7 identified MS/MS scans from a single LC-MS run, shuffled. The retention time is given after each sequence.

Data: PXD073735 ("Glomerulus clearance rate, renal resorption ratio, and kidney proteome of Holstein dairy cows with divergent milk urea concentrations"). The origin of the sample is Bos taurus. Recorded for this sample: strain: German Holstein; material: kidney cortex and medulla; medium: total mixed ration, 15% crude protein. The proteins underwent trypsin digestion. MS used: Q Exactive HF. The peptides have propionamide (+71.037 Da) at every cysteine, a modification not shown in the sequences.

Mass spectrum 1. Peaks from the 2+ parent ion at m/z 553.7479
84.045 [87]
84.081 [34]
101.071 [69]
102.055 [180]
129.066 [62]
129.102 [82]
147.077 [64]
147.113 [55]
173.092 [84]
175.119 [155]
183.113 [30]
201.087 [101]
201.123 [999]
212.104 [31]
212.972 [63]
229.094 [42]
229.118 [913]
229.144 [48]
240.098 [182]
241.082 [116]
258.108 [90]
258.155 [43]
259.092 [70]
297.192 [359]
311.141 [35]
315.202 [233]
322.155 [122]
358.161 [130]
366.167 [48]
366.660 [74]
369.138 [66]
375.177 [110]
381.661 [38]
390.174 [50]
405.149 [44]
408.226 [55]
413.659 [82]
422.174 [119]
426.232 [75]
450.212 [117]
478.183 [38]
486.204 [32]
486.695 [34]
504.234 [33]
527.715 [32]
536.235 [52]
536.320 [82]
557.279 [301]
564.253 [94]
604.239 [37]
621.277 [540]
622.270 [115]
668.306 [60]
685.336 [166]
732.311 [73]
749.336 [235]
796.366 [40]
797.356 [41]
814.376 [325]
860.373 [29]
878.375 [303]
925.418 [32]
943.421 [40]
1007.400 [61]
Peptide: VEEQGNQM[Oxidation]R
Estimated probability: 99%
Explained peaks:
84.045 [87] [imm E-18]
84.081 [34] [?]
101.071 [69] [imm Q]
102.055 [180] [imm E]
129.066 [62] [?]
129.102 [82] [?]
147.077 [64] [?]
147.113 [55] [?]
173.092 [84] [?]
175.119 [155] [y1]
183.113 [30] [?]
201.087 [101] [?]
201.123 [999] [a2]
212.104 [31] [?]
212.972 [63] [?]
229.094 [42] [?]
229.118 [913] [b2]
229.144 [48] [?]
240.098 [182] [int EQ-18]
241.082 [116] [int EE-18]
258.108 [90] [int EQ]
258.155 [43] [y2-64]
259.092 [70] [int EE]
297.192 [359] [?]
311.141 [35] [y5^2+]
315.202 [233] [?]
322.155 [122] [y2]
358.161 [130] [b3]
366.167 [48] [?]
366.660 [74] [y6-17^2+]
369.138 [66] [?]
375.177 [110] [y6^2+]
381.661 [38] [?]
390.174 [50] [?]
405.149 [44] [?]
408.226 [55] [?]
413.659 [82] [?]
422.174 [119] [?]
426.232 [75] [?]
450.212 [117] [y3]
478.183 [38] [?]
486.204 [32] [?]
486.695 [34] [?]
504.234 [33] [?]
527.715 [32] [?]
536.235 [52] [?]
536.320 [82] [?]
557.279 [301] [y5-64]
564.253 [94] [y4]
604.239 [37] [?]
621.277 [540] [y5]
622.270 [115] [?]
668.306 [60] [?]
685.336 [166] [y6-64]
732.311 [73] [y6-17]
749.336 [235] [y6]
796.366 [40] [?]
797.356 [41] [?]
814.376 [325] [y7-64]
860.373 [29] [y7-18]
878.375 [303] [y7]
925.418 [32] [?]
943.421 [40] [y8-64]
1007.400 [61] [?]
RT (min): 8.2

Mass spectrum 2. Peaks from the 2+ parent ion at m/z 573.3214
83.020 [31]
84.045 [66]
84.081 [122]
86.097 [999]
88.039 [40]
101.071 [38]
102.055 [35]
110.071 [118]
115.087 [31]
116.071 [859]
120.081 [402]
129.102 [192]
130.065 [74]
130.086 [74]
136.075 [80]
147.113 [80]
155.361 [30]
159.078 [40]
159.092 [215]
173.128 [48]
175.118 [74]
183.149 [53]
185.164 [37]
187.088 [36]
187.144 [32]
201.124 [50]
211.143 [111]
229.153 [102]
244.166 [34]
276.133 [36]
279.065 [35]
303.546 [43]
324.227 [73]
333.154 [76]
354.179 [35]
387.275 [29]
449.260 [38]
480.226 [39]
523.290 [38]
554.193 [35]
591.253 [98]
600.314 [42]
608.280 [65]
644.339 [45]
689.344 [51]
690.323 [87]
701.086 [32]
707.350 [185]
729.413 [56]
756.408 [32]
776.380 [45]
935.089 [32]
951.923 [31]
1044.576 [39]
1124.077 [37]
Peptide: QGFFQVPLLP
Estimated probability: 99%
Explained peaks:
83.020 [31] [?]
84.045 [66] [imm Q-17]
84.081 [122] [?]
86.097 [999] [imm L/I]
88.039 [40] [?]
101.071 [38] [a1]
102.055 [35] [?]
110.071 [118] [?]
115.087 [31] [?]
116.071 [859] [y1]
120.081 [402] [imm F]
129.102 [192] [?]
130.065 [74] [?]
130.086 [74] [?]
136.075 [80] [?]
147.113 [80] [?]
155.361 [30] [?]
159.078 [40] [?]
159.092 [215] [?]
173.128 [48] [?]
175.118 [74] [?]
183.149 [53] [?]
185.164 [37] [?]
187.088 [36] [?]
187.144 [32] [?]
201.124 [50] [?]
211.143 [111] [y2-18]
229.153 [102] [y2]
244.166 [34] [?]
276.133 [36] [int FQ]
279.065 [35] [?]
303.546 [43] [?]
324.227 [73] [y3-18]
333.154 [76] [b3]
354.179 [35] [?]
387.275 [29] [?]
449.260 [38] [?]
480.226 [39] [b4]
523.290 [38] [?]
554.193 [35] [?]
591.253 [98] [b5-17]
600.314 [42] [?]
608.280 [65] [b5]
644.339 [45] [?]
689.344 [51] [b6-18]
690.323 [87] [b6-17]
701.086 [32] [?]
707.350 [185] [b6]
729.413 [56] [?]
756.408 [32] [?]
776.380 [45] [?]
935.089 [32] [?]
951.923 [31] [?]
1044.576 [39] [?]
1124.077 [37] [?]
RT (min): 85.2

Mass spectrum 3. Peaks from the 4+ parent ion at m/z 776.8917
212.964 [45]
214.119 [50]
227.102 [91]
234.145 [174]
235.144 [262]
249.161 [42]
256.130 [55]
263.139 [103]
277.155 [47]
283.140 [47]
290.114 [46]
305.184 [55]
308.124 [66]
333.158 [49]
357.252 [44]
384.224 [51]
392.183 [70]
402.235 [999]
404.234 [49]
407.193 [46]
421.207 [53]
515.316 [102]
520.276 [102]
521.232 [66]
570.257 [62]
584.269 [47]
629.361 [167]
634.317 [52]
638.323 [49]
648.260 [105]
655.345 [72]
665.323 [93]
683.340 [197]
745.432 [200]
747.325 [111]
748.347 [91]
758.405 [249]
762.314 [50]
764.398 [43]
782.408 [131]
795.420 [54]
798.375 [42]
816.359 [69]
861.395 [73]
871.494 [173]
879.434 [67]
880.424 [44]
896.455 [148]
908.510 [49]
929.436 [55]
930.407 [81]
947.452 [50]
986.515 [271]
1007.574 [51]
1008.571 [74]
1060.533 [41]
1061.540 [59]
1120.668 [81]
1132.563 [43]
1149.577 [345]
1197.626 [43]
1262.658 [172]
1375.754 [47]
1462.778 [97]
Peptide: VYGSYLVNPESGYNVSLLYDLENLPASK
Estimated probability: 99%
Explained peaks:
212.964 [45] [?]
214.119 [50] [int VN]
227.102 [91] [int PE]
234.145 [174] [y2]
235.144 [262] [a2]
249.161 [42] [y5-18^2+]
256.130 [55] [int PAS]
263.139 [103] [b2]
277.155 [47] [int YL]
283.140 [47] [?]
290.114 [46] [int YGS-18]
305.184 [55] [y3]
308.124 [66] [int YGS]
333.158 [49] [?]
357.252 [44] [?]
384.224 [51] [y4-18]
392.183 [70] [int LYD]
402.235 [999] [y4]
404.234 [49] [?]
407.193 [46] [b4]
421.207 [53] [int GSYL]
515.316 [102] [y5]
520.276 [102] [?]
521.232 [66] [?]
570.257 [62] [b5]
584.269 [47] [?]
629.361 [167] [y6]
634.317 [52] [?]
638.323 [49] [?]
648.260 [105] [int PESGYN]
655.345 [72] [a6]
665.323 [93] [b6-18]
683.340 [197] [b6]
745.432 [200] [?]
747.325 [111] [?]
748.347 [91] [?]
758.405 [249] [y7]
762.314 [50] [?]
764.398 [43] [b7-18]
782.408 [131] [b7]
795.420 [54] [?]
798.375 [42] [?]
816.359 [69] [?]
861.395 [73] [?]
871.494 [173] [y8]
879.434 [67] [b8-17]
880.424 [44] [?]
896.455 [148] [b8]
908.510 [49] [?]
929.436 [55] [?]
930.407 [81] [?]
947.452 [50] [?]
986.515 [271] [y9]
1007.574 [51] [?]
1008.571 [74] [?]
1060.533 [41] [?]
1061.540 [59] [?]
1120.668 [81] [?]
1132.563 [43] [y10-17]
1149.577 [345] [y10]
1197.626 [43] [?]
1262.658 [172] [y11]
1375.754 [47] [y12]
1462.778 [97] [y13]
RT (min): 83.9

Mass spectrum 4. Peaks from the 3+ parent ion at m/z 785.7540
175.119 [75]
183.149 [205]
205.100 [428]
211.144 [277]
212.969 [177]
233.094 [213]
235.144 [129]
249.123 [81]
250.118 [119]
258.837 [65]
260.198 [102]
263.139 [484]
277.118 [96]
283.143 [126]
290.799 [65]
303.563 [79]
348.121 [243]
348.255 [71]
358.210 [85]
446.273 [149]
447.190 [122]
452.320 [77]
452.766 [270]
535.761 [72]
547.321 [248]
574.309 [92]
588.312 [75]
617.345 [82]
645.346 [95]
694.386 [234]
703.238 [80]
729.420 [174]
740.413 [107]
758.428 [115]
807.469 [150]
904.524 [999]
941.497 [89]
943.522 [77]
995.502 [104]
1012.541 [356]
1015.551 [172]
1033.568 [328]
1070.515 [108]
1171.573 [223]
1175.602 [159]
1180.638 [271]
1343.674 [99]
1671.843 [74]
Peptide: TMDVKPLLNYFEPLFTWLK
Estimated probability: 99%
Explained peaks:
175.119 [75] [?]
183.149 [205] [int PL-28]
205.100 [428] [a2]
211.144 [277] [int PL]
212.969 [177] [?]
233.094 [213] [b2]
235.144 [129] [?]
249.123 [81] [int FT]
250.118 [119] [?]
258.837 [65] [?]
260.198 [102] [y2]
263.139 [484] [?]
277.118 [96] [int FE]
283.143 [126] [?]
290.799 [65] [?]
303.563 [79] [?]
348.121 [243] [b3]
348.255 [71] [?]
358.210 [85] [int PLF]
446.273 [149] [y3]
447.190 [122] [b4]
452.320 [77] [int KPLL]
452.766 [270] [y7^2+]
535.761 [72] [?]
547.321 [248] [y4]
574.309 [92] [?]
588.312 [75] [b10^2+]
617.345 [82] [?]
645.346 [95] [?]
694.386 [234] [y5]
703.238 [80] [?]
729.420 [174] [?]
740.413 [107] [?]
758.428 [115] [?]
807.469 [150] [y6]
904.524 [999] [y7]
941.497 [89] [?]
943.522 [77] [?]
995.502 [104] [b9-17]
1012.541 [356] [b9]
1015.551 [172] [y8-18]
1033.568 [328] [y8]
1070.515 [108] [?]
1171.573 [223] [?]
1175.602 [159] [b10]
1180.638 [271] [y9]
1343.674 [99] [y10]
1671.843 [74] [?]
RT (min): 89.1

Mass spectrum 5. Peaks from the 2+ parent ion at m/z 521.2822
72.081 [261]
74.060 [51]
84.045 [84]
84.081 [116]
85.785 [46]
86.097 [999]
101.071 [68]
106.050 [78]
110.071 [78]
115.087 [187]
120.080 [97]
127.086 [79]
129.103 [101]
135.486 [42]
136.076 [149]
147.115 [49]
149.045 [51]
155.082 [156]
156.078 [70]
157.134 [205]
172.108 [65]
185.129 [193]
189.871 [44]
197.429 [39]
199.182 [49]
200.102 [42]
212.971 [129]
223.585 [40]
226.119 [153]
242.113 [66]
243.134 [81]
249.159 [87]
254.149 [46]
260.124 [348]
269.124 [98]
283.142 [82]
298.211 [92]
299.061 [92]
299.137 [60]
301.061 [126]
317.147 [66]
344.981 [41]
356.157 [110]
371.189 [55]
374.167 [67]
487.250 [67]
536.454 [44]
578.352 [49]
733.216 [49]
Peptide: ALLEQLGGPGS
Estimated probability: 99%
Explained peaks:
72.081 [261] [?]
74.060 [51] [?]
84.045 [84] [imm E-18]
84.081 [116] [?]
85.785 [46] [?]
86.097 [999] [imm L/I]
101.071 [68] [imm Q]
106.050 [78] [y1]
110.071 [78] [?]
115.087 [187] [?]
120.080 [97] [?]
127.086 [79] [int GP-28]
129.103 [101] [?]
135.486 [42] [?]
136.076 [149] [?]
147.115 [49] [?]
149.045 [51] [?]
155.082 [156] [int GP]
156.078 [70] [?]
157.134 [205] [a2]
172.108 [65] [?]
185.129 [193] [b2]
189.871 [44] [?]
197.429 [39] [?]
199.182 [49] [?]
200.102 [42] [?]
212.971 [129] [?]
223.585 [40] [?]
226.119 [153] [?]
242.113 [66] [y3-18]
243.134 [81] [int LE]
249.159 [87] [?]
254.149 [46] [?]
260.124 [348] [y3]
269.124 [98] [int GGPG]
283.142 [82] [?]
298.211 [92] [b3]
299.061 [92] [?]
299.137 [60] [y4-18]
301.061 [126] [?]
317.147 [66] [y4]
344.981 [41] [?]
356.157 [110] [y5-18]
371.189 [55] [int LEQ]
374.167 [67] [y5]
487.250 [67] [y6]
536.454 [44] [?]
578.352 [49] [?]
733.216 [49] [?]
RT (min): 62.6

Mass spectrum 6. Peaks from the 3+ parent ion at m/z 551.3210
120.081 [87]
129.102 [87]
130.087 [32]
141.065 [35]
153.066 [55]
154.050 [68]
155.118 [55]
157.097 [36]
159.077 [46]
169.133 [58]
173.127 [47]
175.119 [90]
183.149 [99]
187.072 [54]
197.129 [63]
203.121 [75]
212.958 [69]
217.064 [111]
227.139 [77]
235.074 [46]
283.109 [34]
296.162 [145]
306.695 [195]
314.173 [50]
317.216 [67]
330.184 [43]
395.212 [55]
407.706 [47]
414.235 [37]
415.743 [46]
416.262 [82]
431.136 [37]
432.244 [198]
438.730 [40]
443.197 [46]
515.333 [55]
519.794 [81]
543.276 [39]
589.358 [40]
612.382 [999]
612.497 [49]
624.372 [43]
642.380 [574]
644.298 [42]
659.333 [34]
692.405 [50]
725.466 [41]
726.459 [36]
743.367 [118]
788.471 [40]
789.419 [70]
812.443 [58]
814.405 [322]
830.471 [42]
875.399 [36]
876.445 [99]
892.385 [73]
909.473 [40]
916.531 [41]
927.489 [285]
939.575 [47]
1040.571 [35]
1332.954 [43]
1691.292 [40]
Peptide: KGQSADGVAIIPVLQR
Estimated probability: 99%
Explained peaks:
120.081 [87] [?]
129.102 [87] [?]
130.087 [32] [?]
141.065 [35] [?]
153.066 [55] [?]
154.050 [68] [?]
155.118 [55] [?]
157.097 [36] [?]
159.077 [46] [?]
169.133 [58] [?]
173.127 [47] [?]
175.119 [90] [y1]
183.149 [99] [?]
187.072 [54] [?]
197.129 [63] [?]
203.121 [75] [?]
212.958 [69] [?]
217.064 [111] [?]
227.139 [77] [?]
235.074 [46] [?]
283.109 [34] [?]
296.162 [145] [?]
306.695 [195] [y5^2+]
314.173 [50] [?]
317.216 [67] [?]
330.184 [43] [?]
395.212 [55] [?]
407.706 [47] [b9^2+]
414.235 [37] [?]
415.743 [46] [?]
416.262 [82] [y3]
431.136 [37] [?]
432.244 [198] [?]
438.730 [40] [?]
443.197 [46] [?]
515.333 [55] [y4]
519.794 [81] [?]
543.276 [39] [?]
589.358 [40] [?]
612.382 [999] [y5]
612.497 [49] [?]
624.372 [43] [?]
642.380 [574] [?]
644.298 [42] [b7]
659.333 [34] [?]
692.405 [50] [?]
725.466 [41] [y6]
726.459 [36] [?]
743.367 [118] [b8]
788.471 [40] [?]
789.419 [70] [?]
812.443 [58] [?]
814.405 [322] [b9]
830.471 [42] [?]
875.399 [36] [?]
876.445 [99] [?]
892.385 [73] [?]
909.473 [40] [b10-18]
916.531 [41] [?]
927.489 [285] [b10]
939.575 [47] [?]
1040.571 [35] [b11]
1332.954 [43] [?]
1691.292 [40] [?]
RT (min): 61.9

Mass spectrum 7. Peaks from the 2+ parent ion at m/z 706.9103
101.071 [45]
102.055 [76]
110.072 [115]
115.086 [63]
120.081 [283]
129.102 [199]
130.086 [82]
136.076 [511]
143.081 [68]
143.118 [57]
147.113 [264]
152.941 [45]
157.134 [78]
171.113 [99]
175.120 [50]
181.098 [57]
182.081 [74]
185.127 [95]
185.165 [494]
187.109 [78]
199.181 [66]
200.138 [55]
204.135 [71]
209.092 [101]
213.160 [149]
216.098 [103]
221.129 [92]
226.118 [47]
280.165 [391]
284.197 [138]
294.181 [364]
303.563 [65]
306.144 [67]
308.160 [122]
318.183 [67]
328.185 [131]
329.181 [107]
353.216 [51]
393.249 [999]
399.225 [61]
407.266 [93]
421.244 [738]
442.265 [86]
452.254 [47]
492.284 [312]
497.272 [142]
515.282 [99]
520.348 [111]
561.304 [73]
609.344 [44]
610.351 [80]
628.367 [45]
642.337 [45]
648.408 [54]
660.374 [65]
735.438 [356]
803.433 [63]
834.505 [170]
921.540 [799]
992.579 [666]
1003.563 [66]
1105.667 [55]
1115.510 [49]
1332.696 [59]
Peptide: [Gln->pyro-Glu]-QPVIASVSQLIFK
Estimated probability: 99%
Explained peaks:
101.071 [45] [imm Q]
102.055 [76] [?]
110.072 [115] [?]
115.086 [63] [?]
120.081 [283] [imm F]
129.102 [199] [y1-18]
130.086 [82] [y1-17]
136.076 [511] [?]
143.081 [68] [?]
143.118 [57] [?]
147.113 [264] [y1]
152.941 [45] [?]
157.134 [78] [int IA-28]
171.113 [99] [?]
175.120 [50] [?]
181.098 [57] [a2]
182.081 [74] [?]
185.127 [95] [int IA]
185.165 [494] [int VI-28]
187.109 [78] [int SV]
199.181 [66] [?]
200.138 [55] [?]
204.135 [71] [?]
209.092 [101] [b2]
213.160 [149] [int VI]
216.098 [103] [int SQ]
221.129 [92] [?]
226.118 [47] [?]
280.165 [391] [a3]
284.197 [138] [int VIA]
294.181 [364] [y2]
303.563 [65] [?]
306.144 [67] [?]
308.160 [122] [b3]
318.183 [67] [?]
328.185 [131] [?]
329.181 [107] [int SQL]
353.216 [51] [?]
393.249 [999] [a4]
399.225 [61] [?]
407.266 [93] [y3]
421.244 [738] [b4]
442.265 [86] [int SQLI]
452.254 [47] [?]
492.284 [312] [b5]
497.272 [142] [?]
515.282 [99] [?]
520.348 [111] [y4]
561.304 [73] [b6-18]
609.344 [44] [?]
610.351 [80] [?]
628.367 [45] [?]
642.337 [45] [?]
648.408 [54] [y5]
660.374 [65] [b7-18]
735.438 [356] [y6]
803.433 [63] [?]
834.505 [170] [y7]
921.540 [799] [y8]
992.579 [666] [y9]
1003.563 [66] [?]
1105.667 [55] [y10]
1115.510 [49] [?]
1332.696 [59] [?]
RT (min): 86.0